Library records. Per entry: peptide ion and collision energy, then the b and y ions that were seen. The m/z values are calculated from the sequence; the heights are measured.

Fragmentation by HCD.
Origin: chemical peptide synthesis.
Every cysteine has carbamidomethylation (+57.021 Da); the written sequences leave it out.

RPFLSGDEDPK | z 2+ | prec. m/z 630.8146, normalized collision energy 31
MZ:147.113 abundance:84 id:y1+
MZ:244.166 abundance:904 id:y2+
MZ:254.161 abundance:13 id:b2+
MZ:488.235 abundance:31 id:y4+
MZ:514.314 abundance:10 id:b4+
MZ:773.394 abundance:115 id:b7+
MZ:902.437 abundance:39 id:b8+
MZ:1017.464 abundance:999 id:b9+
MZ:1104.521 abundance:16 id:y10+

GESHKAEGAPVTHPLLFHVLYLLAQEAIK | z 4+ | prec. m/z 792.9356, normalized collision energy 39
MZ:147.113 abundance:460 id:y1+
MZ:187.071 abundance:113 id:b2+
MZ:260.197 abundance:288 id:y2+
MZ:330.190 abundance:65 id:y6++
MZ:331.234 abundance:201 id:y3+
MZ:411.162 abundance:324 id:b4+
MZ:434.201 abundance:57 id:b9++
MZ:460.277 abundance:218 id:y4+
MZ:482.728 abundance:191 id:b10++
MZ:532.262 abundance:103 id:b11++
MZ:539.257 abundance:318 id:b5+
MZ:542.286 abundance:51 id:b16+++
MZ:582.786 abundance:48 id:b12++
MZ:588.335 abundance:153 id:y5+
MZ:610.294 abundance:150 id:b6+
MZ:636.995 abundance:543 id:b18+++
MZ:651.315 abundance:406 id:b13++
MZ:659.372 abundance:464 id:y6+
MZ:670.018 abundance:276 id:b19+++
MZ:699.842 abundance:106 id:b14++
MZ:707.713 abundance:177 id:b20+++
MZ:756.384 abundance:356 id:b15++
MZ:762.067 abundance:193 id:b21+++
MZ:772.456 abundance:419 id:y7+
MZ:799.762 abundance:50 id:b22+++
MZ:812.926 abundance:543 id:b16++
MZ:837.457 abundance:49 id:b23+++
MZ:867.396 abundance:436 id:b9+
MZ:885.540 abundance:279 id:y8+
MZ:886.460 abundance:999 id:b17++
MZ:934.556 abundance:97 id:y16++
MZ:954.989 abundance:168 id:b18++
MZ:1004.524 abundance:121 id:b19++
MZ:1048.604 abundance:370 id:y9+
MZ:1063.517 abundance:82 id:b11+
MZ:1161.688 abundance:334 id:y10+
MZ:1164.564 abundance:125 id:b12+
MZ:1260.756 abundance:114 id:y11+
MZ:1301.623 abundance:133 id:b13+

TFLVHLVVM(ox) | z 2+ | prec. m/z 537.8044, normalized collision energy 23
MZ:166.053 abundance:999 id:y1+
MZ:249.123 abundance:387 id:b2+
MZ:265.122 abundance:852 id:y2+
MZ:356.213 abundance:7 id:b6++
MZ:362.207 abundance:88 id:b3+
MZ:364.190 abundance:31 id:y3+
MZ:405.747 abundance:30 id:b7++
MZ:413.746 abundance:30 id:y7++
MZ:455.281 abundance:35 id:b8++
MZ:461.276 abundance:18 id:b4+
MZ:477.274 abundance:19 id:y4+
MZ:487.281 abundance:31 id:y8++
MZ:598.335 abundance:56 id:b5+
MZ:614.333 abundance:74 id:y5+
MZ:711.419 abundance:162 id:b6+
MZ:713.401 abundance:176 id:y6+
MZ:810.487 abundance:924 id:b7+
MZ:826.486 abundance:717 id:y7+
MZ:909.556 abundance:886 id:b8+
MZ:973.554 abundance:21 id:y8+

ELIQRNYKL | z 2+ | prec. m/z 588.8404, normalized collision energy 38
MZ:132.102 abundance:95 id:y1+
MZ:243.134 abundance:456 id:b2+
MZ:260.197 abundance:175 id:y2+
MZ:411.235 abundance:84 id:y6++
MZ:523.293 abundance:99 id:b8++
MZ:640.378 abundance:143 id:b5+
MZ:693.404 abundance:190 id:y5+
MZ:754.421 abundance:277 id:b6+
MZ:821.463 abundance:664 id:y6+
MZ:917.484 abundance:270 id:b7+
MZ:934.547 abundance:999 id:y7+
MZ:1045.579 abundance:82 id:b8+

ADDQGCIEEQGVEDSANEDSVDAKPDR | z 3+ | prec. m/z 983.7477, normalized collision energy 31
MZ:175.119 abundance:239 id:y1+
MZ:187.071 abundance:107 id:b2+
MZ:302.098 abundance:103 id:b3+
MZ:351.182 abundance:48 id:y6++
MZ:387.199 abundance:999 id:y3+
MZ:430.157 abundance:120 id:b4+
MZ:444.233 abundance:58 id:y8++
MZ:487.178 abundance:103 id:b5+
MZ:501.746 abundance:38 id:y9++
MZ:515.294 abundance:190 id:y4+
MZ:566.267 abundance:39 id:y10++
MZ:586.331 abundance:562 id:y5+
MZ:623.289 abundance:117 id:y11++
MZ:647.209 abundance:110 id:b6+
MZ:658.807 abundance:50 id:y12++
MZ:701.358 abundance:277 id:y6+
MZ:702.323 abundance:237 id:y13++
MZ:759.837 abundance:106 id:y14++
MZ:760.293 abundance:108 id:b7+
MZ:800.426 abundance:80 id:y7+
MZ:824.358 abundance:372 id:y15++
MZ:873.892 abundance:42 id:y16++
MZ:887.458 abundance:231 id:y8+
MZ:889.336 abundance:42 id:b8+
MZ:902.403 abundance:253 id:y17++
MZ:966.432 abundance:168 id:y18++
MZ:1002.485 abundance:233 id:y9+
MZ:1018.378 abundance:57 id:b9+
MZ:1030.954 abundance:183 id:y19++
MZ:1095.475 abundance:289 id:y20++
MZ:1131.528 abundance:89 id:y10+
MZ:1152.017 abundance:137 id:y21++
MZ:1203.458 abundance:48 id:b11+
MZ:1232.032 abundance:59 id:y22++
MZ:1245.571 abundance:188 id:y11+
MZ:1260.543 abundance:245 id:y23++
MZ:1316.608 abundance:105 id:y12+
MZ:1403.640 abundance:174 id:y13+
MZ:1518.667 abundance:90 id:y14+
MZ:1647.709 abundance:130 id:y15+
MZ:1803.799 abundance:57 id:y17+

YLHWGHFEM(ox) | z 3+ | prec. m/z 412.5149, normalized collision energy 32
MZ:166.053 abundance:999 id:y1+
MZ:277.155 abundance:79 id:b2+
MZ:295.096 abundance:38 id:y2+
MZ:397.690 abundance:515 id:b6++
MZ:414.214 abundance:359 id:b3+
MZ:480.195 abundance:114 id:y7++
MZ:535.746 abundance:43 id:b8++
MZ:579.223 abundance:60 id:y4+
MZ:600.293 abundance:35 id:b4+
MZ:636.245 abundance:73 id:y5+
MZ:794.373 abundance:330 id:b6+
MZ:822.324 abundance:104 id:y6+

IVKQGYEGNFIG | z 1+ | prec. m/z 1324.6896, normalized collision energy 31
MZ:341.255 abundance:179 id:b3+
MZ:469.313 abundance:909 id:b4+
MZ:689.398 abundance:300 id:b6+
MZ:818.441 abundance:486 id:b7+
MZ:989.505 abundance:681 id:b9+
MZ:1112.537 abundance:999 id:y10+
MZ:1136.573 abundance:679 id:b10+
MZ:1249.658 abundance:434 id:b11+